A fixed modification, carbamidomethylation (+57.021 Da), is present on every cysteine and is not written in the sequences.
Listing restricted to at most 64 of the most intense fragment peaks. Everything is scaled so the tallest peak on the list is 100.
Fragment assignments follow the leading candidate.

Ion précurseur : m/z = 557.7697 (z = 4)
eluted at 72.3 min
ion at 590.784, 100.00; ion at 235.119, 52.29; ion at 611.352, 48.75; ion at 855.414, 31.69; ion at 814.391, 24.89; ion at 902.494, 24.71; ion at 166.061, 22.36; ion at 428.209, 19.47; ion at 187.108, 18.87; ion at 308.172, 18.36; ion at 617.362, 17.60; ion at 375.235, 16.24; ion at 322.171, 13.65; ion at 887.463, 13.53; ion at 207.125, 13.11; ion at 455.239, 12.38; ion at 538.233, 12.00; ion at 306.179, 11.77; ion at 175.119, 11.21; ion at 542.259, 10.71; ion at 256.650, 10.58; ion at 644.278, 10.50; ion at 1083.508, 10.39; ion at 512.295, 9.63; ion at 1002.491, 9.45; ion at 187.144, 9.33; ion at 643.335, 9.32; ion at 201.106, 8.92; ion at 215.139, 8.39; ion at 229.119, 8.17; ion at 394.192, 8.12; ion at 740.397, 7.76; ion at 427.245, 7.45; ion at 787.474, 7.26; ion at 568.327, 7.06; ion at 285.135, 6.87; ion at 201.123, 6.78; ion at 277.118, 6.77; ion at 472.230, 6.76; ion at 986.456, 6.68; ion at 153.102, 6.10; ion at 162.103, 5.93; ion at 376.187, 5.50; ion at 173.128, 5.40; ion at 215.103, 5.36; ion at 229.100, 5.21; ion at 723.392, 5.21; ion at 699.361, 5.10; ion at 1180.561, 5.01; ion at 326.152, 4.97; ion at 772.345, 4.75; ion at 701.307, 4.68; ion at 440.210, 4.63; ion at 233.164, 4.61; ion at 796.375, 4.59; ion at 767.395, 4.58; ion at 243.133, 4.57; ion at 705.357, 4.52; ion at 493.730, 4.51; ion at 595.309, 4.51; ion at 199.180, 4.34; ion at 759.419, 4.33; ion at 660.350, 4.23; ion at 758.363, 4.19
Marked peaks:
- 175.119: y(1) +R
- 375.235: y(3) +LS
- 512.295: y(4) +H
- 256.650: y(4)++
- 643.335: y(5) +M
- 322.171: y(5)++
- 758.363: y(6) +D
- 855.414: y(7) +P
- 428.209: y(7)++
- 986.456: y(8) +M
- 493.730: y(8)++
- 1083.508: y(9) +P
- 542.259: y(9)++
- 1180.561: y(10) +P
- 590.784: y(10)++
- 394.192: y(10)+++
- 472.230: y(12)+++ +PH
- 308.172: b(3) +LGH
- 455.239: b(4) +F
- 568.327: b(5) +L
- 699.361: b(6) +M
- 814.391: b(7) +D
- 153.102: b(2)-H2O
- 796.375: b(7)-H2O
- 427.245: a(4)
- 173.128: internal LS-CO
- 201.106: internal PM-CO
- 201.123: internal LS
- 207.125: internal PH-CO
- 229.100: internal PM
- 235.119: internal PH
- 285.135: internal HF
- 326.152: internal PPM
- 538.233: internal PPMPD
Possible sequences:
* LGHFLMDPHPPMPDMHLSR, 0.99
Elemental formula: C99H150N28O25S3
Bonds covered: 14 of 18
Neutral mass: 2227.050 Da
Likely co-fragmented peptide: LDFEPELPR [z=2] - b(2) 229.119, b(3) 376.187, y(5) 611.352, y(6) 740.397, y(7) 887.463, y(8) 1002.491

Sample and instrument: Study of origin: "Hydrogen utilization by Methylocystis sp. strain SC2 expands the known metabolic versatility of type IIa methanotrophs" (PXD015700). Species: Methylocystis hydrogenophila. Digestion protease: trypsin. The spectra were recorded on Q Exactive.